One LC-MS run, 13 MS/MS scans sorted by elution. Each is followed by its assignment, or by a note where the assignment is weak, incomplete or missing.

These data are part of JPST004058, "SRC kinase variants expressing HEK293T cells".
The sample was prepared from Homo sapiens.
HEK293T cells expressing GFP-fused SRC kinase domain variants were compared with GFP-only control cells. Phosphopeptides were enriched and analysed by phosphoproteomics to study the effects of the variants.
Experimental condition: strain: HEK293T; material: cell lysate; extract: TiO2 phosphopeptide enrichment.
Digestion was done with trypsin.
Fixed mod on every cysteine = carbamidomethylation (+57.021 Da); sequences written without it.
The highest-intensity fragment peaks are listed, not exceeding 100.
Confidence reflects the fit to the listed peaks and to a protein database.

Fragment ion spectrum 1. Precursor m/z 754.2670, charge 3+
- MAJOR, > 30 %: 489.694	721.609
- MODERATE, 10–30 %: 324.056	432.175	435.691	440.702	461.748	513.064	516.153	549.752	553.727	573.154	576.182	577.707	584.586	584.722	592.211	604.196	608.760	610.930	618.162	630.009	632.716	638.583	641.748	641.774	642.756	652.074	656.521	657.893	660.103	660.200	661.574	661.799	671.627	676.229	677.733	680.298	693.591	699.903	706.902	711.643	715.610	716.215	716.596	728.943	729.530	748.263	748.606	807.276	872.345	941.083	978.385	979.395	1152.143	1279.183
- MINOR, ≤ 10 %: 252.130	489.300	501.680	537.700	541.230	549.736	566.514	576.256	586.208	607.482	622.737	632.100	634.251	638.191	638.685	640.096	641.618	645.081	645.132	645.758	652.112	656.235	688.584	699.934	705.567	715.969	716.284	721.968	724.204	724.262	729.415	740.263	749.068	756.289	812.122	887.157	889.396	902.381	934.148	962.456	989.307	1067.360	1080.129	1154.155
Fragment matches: -
Call: unassigned

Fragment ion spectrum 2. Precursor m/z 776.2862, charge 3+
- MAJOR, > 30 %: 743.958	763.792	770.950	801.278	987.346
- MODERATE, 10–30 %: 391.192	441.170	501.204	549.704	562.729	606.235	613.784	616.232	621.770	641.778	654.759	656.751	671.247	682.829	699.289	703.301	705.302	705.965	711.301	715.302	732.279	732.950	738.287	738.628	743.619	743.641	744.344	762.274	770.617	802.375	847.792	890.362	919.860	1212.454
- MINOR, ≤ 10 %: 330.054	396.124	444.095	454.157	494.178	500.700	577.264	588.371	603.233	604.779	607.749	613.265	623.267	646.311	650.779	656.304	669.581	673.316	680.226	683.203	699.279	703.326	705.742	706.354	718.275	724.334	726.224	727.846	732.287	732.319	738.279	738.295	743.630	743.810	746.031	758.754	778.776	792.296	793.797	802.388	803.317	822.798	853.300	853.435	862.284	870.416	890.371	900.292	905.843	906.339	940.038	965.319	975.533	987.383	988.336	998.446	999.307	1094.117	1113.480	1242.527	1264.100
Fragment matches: y3 at 391.192, y9++ at 494.178, y5 at 577.264, b11++ at 606.235, b12-H3PO4++ at 621.770, b7 at 673.316, y12++ at 680.226, y7-H3PO4 at 703.301, precursor-H3PO4+++ at 743.619, b14++ at 763.792, precursor-NH3+++ at 770.617, precursor-NH3+++ isotope at 770.950, y14-H3PO4++ at 778.776, b15++ at 792.296, y7 at 801.278, y15-H2O++ at 862.284, y9 at 987.346, b10-H3PO4 at 998.446, b11-H3PO4 at 1113.480, b12-H3PO4 at 1242.527
Call: KGDVEGSQS(ph)QDEGEGS(ph)GESER, leaning; or KGDVEGS(ph)QSQDEGEGS(ph)GESER, doubtful

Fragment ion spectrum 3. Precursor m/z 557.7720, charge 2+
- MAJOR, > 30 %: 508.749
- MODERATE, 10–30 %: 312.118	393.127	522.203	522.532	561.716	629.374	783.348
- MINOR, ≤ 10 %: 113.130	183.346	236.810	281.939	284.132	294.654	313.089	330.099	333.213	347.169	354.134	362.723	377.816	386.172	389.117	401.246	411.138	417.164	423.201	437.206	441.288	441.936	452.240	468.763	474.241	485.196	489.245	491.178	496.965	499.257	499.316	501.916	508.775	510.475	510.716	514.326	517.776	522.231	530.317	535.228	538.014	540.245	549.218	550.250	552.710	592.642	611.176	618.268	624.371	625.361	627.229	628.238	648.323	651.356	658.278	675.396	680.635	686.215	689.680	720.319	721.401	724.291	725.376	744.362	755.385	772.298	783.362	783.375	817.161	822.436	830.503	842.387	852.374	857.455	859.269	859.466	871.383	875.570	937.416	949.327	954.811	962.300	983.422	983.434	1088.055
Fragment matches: -
Call: no reliable match

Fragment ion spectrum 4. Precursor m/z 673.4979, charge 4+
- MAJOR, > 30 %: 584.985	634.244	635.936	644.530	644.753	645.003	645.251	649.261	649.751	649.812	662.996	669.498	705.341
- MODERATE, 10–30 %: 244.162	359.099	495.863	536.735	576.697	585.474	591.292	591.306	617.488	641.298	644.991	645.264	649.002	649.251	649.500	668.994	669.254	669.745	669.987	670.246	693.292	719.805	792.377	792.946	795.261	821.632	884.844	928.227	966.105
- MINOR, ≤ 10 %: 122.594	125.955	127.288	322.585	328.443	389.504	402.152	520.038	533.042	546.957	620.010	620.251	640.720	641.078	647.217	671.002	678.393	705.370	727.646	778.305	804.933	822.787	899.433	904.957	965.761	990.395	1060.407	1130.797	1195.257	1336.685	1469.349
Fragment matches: -
Call: no peptide assigned

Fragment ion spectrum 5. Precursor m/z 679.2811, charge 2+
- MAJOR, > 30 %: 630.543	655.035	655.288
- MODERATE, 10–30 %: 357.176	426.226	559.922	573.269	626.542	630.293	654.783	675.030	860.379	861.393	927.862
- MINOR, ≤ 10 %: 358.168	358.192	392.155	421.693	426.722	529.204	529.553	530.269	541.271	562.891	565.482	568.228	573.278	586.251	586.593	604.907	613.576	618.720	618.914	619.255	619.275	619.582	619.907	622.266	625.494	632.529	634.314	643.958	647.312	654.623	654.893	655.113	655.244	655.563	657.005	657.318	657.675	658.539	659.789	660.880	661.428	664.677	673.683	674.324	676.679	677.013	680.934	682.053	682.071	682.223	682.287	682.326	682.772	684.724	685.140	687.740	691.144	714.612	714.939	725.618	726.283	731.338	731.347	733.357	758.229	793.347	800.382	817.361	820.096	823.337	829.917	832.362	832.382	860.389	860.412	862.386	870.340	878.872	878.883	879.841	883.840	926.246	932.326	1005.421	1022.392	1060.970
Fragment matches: -
Call: no reliable match

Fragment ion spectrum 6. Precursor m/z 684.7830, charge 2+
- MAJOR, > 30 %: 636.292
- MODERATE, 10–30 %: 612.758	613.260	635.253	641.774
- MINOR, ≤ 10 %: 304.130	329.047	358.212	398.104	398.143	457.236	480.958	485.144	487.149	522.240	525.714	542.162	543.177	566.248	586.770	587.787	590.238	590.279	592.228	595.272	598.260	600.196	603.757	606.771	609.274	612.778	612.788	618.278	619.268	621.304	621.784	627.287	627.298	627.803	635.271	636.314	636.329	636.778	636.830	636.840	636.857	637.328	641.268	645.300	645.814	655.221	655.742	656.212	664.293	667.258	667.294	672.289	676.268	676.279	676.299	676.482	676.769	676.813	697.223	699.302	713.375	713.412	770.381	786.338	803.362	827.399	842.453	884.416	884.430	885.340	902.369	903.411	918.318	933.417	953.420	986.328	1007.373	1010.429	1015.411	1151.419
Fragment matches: -
Call: unassigned

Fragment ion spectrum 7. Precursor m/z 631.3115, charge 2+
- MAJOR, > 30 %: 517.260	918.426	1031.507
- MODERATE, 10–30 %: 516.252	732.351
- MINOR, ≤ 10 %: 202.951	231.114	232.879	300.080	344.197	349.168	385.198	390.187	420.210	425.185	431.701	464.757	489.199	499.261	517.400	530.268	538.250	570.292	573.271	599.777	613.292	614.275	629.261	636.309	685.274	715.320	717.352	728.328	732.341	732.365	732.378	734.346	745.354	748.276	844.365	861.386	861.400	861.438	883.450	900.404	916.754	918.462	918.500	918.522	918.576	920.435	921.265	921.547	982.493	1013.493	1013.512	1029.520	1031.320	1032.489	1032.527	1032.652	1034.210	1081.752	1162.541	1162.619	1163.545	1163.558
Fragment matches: b2 at 231.114, b3 at 344.197, y3 at 349.168, y4 at 420.210, y5-H2O at 499.261, y10++ at 516.252, y5 at 517.260, b5 at 530.268, y11-NH3++ at 573.271, b6-H2O at 613.292, y6-NH3 at 614.275, y7-NH3 at 715.320, b7-NH3 at 728.328, y7 at 732.351, b7 at 745.354, y8-NH3 at 844.365, y8 at 861.400, y9-H2O at 900.404, y9 at 918.426, y10-H2O at 1013.493, y10 at 1031.507, y11 at 1162.541
Call: VMLGETNPADSK, fairly confident

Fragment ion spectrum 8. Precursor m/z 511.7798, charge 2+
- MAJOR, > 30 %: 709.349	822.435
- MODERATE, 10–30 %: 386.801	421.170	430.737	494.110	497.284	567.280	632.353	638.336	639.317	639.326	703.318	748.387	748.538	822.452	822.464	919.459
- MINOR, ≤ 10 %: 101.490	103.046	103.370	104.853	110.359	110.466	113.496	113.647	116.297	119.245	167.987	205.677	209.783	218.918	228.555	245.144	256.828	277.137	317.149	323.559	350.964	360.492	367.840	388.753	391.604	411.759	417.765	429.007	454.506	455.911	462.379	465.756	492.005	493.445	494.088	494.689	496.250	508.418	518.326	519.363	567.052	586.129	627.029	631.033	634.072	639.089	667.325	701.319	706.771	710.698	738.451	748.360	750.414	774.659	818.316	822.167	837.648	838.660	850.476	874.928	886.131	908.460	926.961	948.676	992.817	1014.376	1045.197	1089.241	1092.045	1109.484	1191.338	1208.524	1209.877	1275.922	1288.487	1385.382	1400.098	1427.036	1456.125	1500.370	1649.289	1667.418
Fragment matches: -
Call: not identified

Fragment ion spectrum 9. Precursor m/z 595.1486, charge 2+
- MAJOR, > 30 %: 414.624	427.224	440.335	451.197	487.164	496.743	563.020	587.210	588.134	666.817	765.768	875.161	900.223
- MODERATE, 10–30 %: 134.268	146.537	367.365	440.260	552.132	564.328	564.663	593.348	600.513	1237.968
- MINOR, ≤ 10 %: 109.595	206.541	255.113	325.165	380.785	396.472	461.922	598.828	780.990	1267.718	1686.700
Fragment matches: -
Call: no confident match

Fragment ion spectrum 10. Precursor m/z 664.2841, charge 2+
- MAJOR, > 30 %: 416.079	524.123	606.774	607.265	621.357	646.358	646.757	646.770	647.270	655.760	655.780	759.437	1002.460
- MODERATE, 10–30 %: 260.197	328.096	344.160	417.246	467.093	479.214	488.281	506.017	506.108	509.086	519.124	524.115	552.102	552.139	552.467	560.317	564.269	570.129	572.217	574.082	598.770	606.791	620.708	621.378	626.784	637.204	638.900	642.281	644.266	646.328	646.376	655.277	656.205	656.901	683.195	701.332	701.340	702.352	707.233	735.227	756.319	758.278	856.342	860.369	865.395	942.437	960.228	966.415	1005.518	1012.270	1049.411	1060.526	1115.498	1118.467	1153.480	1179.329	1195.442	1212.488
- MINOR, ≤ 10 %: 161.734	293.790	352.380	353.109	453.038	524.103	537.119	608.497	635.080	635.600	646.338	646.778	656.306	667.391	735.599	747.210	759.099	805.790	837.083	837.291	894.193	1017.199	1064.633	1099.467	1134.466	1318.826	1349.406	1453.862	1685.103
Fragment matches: -
Call: no reliable match

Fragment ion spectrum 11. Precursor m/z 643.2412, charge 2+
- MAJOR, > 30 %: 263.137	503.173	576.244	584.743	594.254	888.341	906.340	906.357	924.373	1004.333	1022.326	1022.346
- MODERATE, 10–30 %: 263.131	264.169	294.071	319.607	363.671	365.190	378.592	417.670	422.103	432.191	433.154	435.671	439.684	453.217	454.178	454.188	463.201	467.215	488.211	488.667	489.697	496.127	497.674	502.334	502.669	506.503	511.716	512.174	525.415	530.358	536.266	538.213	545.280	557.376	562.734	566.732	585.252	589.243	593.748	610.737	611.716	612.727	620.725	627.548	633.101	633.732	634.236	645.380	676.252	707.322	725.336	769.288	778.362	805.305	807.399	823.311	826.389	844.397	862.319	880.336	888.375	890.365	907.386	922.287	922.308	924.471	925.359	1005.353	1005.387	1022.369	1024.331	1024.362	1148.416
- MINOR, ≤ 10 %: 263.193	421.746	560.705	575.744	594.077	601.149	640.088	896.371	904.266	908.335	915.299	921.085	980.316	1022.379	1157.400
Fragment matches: -
Call: no confident match

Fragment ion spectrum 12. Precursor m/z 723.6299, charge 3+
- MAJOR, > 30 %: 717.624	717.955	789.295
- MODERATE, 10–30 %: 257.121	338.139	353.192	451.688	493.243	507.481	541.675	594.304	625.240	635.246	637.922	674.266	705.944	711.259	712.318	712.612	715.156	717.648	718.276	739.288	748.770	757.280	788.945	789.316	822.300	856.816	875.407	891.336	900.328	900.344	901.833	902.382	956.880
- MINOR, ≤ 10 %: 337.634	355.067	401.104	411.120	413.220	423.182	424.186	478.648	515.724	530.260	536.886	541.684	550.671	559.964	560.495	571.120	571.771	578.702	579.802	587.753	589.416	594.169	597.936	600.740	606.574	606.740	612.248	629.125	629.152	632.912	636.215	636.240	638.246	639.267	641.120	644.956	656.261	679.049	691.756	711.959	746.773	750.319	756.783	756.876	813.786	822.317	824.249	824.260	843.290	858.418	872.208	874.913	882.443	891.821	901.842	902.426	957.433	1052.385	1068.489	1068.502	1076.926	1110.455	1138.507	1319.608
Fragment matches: -
Call: no confident match

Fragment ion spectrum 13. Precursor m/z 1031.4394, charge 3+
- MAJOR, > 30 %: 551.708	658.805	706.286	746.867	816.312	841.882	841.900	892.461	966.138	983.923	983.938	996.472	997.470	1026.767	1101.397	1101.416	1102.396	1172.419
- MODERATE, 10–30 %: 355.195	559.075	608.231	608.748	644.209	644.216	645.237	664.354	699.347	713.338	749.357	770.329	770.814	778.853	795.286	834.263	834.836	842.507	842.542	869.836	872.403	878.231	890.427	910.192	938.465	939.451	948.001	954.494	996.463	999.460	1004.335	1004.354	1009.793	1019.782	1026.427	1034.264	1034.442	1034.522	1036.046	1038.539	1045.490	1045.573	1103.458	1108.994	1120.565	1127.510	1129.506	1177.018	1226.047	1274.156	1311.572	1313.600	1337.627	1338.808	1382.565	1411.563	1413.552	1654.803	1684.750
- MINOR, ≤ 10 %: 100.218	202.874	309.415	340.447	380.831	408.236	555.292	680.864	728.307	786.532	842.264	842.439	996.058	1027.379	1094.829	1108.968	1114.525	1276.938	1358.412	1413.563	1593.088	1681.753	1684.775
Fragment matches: -
Call: unknown